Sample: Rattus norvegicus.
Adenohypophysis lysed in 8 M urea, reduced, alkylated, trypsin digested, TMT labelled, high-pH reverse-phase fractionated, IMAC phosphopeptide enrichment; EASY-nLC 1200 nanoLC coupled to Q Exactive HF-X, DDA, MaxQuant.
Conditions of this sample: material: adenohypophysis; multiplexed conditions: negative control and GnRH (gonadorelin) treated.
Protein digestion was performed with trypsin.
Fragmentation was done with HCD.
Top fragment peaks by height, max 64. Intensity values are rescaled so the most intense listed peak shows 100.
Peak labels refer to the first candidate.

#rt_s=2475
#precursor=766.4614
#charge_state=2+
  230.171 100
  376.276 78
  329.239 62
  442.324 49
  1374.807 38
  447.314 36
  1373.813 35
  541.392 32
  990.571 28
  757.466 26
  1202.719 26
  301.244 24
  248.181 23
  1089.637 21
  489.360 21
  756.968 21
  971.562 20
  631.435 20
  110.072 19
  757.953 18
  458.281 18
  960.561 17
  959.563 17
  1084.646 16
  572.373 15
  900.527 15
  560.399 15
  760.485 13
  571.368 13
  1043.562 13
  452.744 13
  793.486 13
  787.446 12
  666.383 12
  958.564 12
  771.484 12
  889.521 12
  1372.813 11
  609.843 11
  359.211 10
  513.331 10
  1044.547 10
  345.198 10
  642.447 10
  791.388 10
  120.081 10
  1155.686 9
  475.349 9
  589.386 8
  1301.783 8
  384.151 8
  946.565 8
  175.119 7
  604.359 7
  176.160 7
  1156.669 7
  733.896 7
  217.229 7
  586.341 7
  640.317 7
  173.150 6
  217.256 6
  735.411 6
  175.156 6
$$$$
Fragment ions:
376.276: y1
489.360: y2
345.198: b1
458.281: b2
586.341: b3
1043.562: b7
757.953: parent-NH3^2
230.171: whole tag
Top hit: (tmt)-DLQTQLDLK(tmt)
Confidence in the match: 99%
Other candidates: -
Modified residues: a TMT 6/10/11-plex tag on the N-terminus and a TMT 6/10/11-plex tag on K9
Precursor error: +3.9 ppm
Matched intensity: 23%
Bonds covered: 5 of 8
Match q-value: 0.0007
Protein match: Golgin subfamily A member 4 (Golga4, Q5U4E6)